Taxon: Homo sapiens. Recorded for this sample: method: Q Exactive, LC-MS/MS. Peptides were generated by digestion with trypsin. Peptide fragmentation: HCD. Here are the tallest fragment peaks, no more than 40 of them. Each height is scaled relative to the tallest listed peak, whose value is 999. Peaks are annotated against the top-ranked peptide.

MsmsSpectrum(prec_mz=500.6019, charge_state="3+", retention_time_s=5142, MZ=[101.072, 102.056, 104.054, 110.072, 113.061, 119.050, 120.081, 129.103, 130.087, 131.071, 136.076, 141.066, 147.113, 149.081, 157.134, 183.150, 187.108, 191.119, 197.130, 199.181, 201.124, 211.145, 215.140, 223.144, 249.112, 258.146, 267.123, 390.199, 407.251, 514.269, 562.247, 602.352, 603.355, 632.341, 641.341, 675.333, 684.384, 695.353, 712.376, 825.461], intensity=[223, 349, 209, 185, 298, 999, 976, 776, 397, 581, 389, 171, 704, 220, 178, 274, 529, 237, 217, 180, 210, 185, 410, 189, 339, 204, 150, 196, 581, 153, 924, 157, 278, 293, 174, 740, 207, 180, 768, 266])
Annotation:
- y1 +K, 147.11
- y3 +NE, 390.20
- y5 +GD, 562.25
- y6 +L, 675.33
- b5, 641.34
- b6 +A, 712.38
- b7 +L, 825.46
- y1-H2O, 129.10
- y1-NH3, 130.09
- y2-H2O, 258.15
- b6-NH3, 695.35
- a6, 684.38
- immonium Q, 101.07
- immonium E, 102.06
Proposed sequence: NERLQALLGDNEK
Probability correct: 0.99
Calculated monoisotopic mass: 1498.7740 Da
Mass error: +6.6 ppm
Matched intensity: 42%
Backbone bonds with an ion: 6 of 12
From protein: Phosphatidylinositol 3-kinase catalytic subunit type 3 (PIK3C3, Q8NEB9)
Measured neutral mass: 1498.784 Da